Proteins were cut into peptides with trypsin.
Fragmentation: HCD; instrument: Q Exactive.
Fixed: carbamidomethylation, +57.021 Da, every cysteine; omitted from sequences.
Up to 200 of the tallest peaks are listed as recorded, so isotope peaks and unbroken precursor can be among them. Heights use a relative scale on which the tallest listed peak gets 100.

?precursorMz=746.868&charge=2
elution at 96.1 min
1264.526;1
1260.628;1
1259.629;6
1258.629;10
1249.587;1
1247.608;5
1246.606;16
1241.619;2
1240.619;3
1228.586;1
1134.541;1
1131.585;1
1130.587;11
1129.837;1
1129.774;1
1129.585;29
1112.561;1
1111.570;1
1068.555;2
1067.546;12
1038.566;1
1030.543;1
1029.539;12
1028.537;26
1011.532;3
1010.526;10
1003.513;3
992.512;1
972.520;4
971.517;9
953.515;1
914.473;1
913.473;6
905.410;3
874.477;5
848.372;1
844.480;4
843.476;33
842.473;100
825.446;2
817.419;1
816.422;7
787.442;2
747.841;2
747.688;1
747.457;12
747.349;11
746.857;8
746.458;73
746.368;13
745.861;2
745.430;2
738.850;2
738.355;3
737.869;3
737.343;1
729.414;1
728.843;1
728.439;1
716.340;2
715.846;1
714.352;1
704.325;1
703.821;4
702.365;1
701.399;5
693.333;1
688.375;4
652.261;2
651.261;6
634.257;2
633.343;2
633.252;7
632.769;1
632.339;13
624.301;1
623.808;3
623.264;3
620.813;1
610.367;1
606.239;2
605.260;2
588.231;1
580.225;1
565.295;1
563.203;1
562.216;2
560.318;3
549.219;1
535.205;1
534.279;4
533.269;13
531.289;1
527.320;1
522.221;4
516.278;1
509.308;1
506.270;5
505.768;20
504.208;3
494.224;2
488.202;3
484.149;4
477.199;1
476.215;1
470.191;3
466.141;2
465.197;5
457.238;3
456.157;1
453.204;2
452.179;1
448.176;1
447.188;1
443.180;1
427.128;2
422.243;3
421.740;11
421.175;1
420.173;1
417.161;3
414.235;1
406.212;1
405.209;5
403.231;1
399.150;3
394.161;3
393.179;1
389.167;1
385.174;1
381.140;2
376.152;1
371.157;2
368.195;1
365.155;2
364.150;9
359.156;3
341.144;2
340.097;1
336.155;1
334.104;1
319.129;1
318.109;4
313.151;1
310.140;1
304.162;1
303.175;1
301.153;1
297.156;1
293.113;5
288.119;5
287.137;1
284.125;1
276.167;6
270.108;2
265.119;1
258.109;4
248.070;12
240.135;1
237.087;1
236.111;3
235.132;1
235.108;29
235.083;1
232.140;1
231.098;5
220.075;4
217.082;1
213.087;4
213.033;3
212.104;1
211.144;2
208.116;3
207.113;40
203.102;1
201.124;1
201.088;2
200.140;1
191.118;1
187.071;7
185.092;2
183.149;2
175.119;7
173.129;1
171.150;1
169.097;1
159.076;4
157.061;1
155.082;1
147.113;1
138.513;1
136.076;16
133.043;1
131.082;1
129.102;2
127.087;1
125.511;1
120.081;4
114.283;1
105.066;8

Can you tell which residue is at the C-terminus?
Arginine, i.e. R.

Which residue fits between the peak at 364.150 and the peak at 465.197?
Peak-to-peak difference 101.047; matches threonine (T), residue mass 101.048.

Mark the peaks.
| m/z | ion |
|---|---|
| 175.119 | y1 |
| 276.167 | y2 |
| 405.209 | y3 |
| 533.269 | y4 |
| 632.339 | y5 |
| 842.473 | y7 |
| 421.740 | y7++ |
| 971.517 | y8 |
| 1028.537 | y9 |
| 1129.585 | y10 |
| 565.295 | y10++ |
| 1258.629 | y11 |
| 235.108 | b2 |
| 364.150 | b3 |
| 465.197 | b4 |
| 522.221 | b5 |
| 651.261 | b6 |
| 825.446 | y7-NH3 |
| 1010.526 | y9-H2O |
| 505.768 | y9-H2O++ |
| 1111.570 | y10-H2O |
| 1240.619 | y11-H2O |
| 620.813 | y11-H2O++ |
| 447.188 | b4-H2O |
| 504.208 | b5-H2O |
| 633.252 | b6-H2O |
| 207.113 | a2 |
| 336.155 | a3 |
| 494.224 | a5 |
| 623.264 | a6 |
| 737.869 | p-H2O++ |
| 738.355 | p-NH3++ |
| 131.082 | int. TG-CO |
| 159.076 | int. TG |
| 183.149 | int. PI-CO |
| 187.071 | int. GE |
| 203.102 | int. ET-CO |
| 211.144 | int. PI |
| 213.087 | int. ET-H2O |
| 231.098 | int. ET |
| 258.109 | int. QE |
| 265.119 | int. YE-CO |
| 270.108 | int. ETG-H2O |
| 284.125 | int. GEP |
| 288.119 | int. ETG |
| 293.113 | int. YE |
| 341.144 | int. QET-H2O |
| 359.156 | int. QET |
| 376.152 | int. YET-H2O |
| 385.174 | int. TGEP |
| 394.161 | int. YET |
| 417.161 | int. ETGE |
| 136.076 | imm Y |
| 208.116 | a2 isotope |
| 236.111 | b2 isotope |
| 365.155 | b3 isotope |
| 406.212 | y3 isotope |
| 422.243 | y7++ isotope |
| 506.270 | y9-H2O++ isotope |
| 633.343 | y5 isotope |
| 634.257 | b6-H2O isotope |
| 652.261 | b6 isotope |
| 738.850 | p-NH3++ isotope |
| 843.476 | y7 isotope |
| 844.480 | y7 2nd isotope |
| 972.520 | y8 isotope |
| 1011.532 | y9-H2O isotope |
| 1029.539 | y9 isotope |
| 1030.543 | y9 2nd isotope |
| 1130.587 | y10 isotope |
| 1131.585 | y10 2nd isotope |
| 1241.619 | y11-H2O isotope |
| 1259.629 | y11 isotope |
| 1260.628 | y11 2nd isotope |

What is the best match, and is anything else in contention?
1. AYETGEPIVQETR - 0.99

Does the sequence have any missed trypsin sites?
Zero.

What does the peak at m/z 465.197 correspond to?
The ion b4 accounts for m/z 465.197: the first 4 residues (AYET), charge 1+.

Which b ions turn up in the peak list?
b2, b3, b4, b5 and b6.

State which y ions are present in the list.
y1, y2, y3, y4, y5, y7, y8, y9, y10 and y11.